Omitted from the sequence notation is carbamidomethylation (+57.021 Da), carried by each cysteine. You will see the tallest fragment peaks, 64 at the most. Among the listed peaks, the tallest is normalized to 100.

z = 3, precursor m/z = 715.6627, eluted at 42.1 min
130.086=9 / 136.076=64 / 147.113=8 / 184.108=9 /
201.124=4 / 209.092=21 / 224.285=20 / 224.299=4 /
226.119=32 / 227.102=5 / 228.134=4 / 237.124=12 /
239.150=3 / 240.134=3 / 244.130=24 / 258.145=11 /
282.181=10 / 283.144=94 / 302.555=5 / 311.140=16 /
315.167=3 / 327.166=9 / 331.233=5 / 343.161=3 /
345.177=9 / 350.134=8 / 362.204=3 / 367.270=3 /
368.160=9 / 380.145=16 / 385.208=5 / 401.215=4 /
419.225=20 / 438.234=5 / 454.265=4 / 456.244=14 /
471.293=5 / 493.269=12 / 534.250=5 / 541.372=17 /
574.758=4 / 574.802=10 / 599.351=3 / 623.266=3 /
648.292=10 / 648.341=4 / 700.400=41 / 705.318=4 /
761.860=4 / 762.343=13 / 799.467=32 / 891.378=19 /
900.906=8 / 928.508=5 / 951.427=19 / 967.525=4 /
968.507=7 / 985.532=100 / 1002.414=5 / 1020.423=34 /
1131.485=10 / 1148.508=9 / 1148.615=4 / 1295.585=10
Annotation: y1 +K (147.113) | y3 +SQ (362.204) | y4 +G (419.225) | y5 +D (534.250) | y6 +N (648.292) | y7 +N (762.343) | y8 +E (891.378) | y9 +E (1020.423) | y10 +K (1148.508) | y10(2+) (574.758) | y11 +F (1295.585) | y12(2+) +N (705.318) | y13(2+) +L (761.860) | y15(2+) +YD (900.906) | y16(2+) +T (951.427) | b2 +DK (244.130) | b3 +T (345.177) | b5 +YD (623.266) | y1-17 (130.086) | y2-17 (258.145) | y4-18 (401.215) | y9-18 (1002.414) | y10-17 (1131.485) | b2-18 (226.119) | b2-17 (227.102) | b3-18 (327.166) | int. LN (228.134) | int. DLN (343.161) | int. TYD (380.145) | Y immonium (136.076)
Likeliest peptide: DKTYDLNFKEENNDGSQK
Probability correct: 0.99
Also possible: none in contention
Formula: C90H137N25O36 | Share of listed intensity explained: 43% | Bonds covered: 14 of 17 | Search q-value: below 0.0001 | Residues whose order the peaks leave open: D1-K2, Y4-D5, S16-Q17

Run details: Sample from Cajanus cajan. The proteins were cleaved with trypsin. Instrument for these spectra: Q Exactive HF.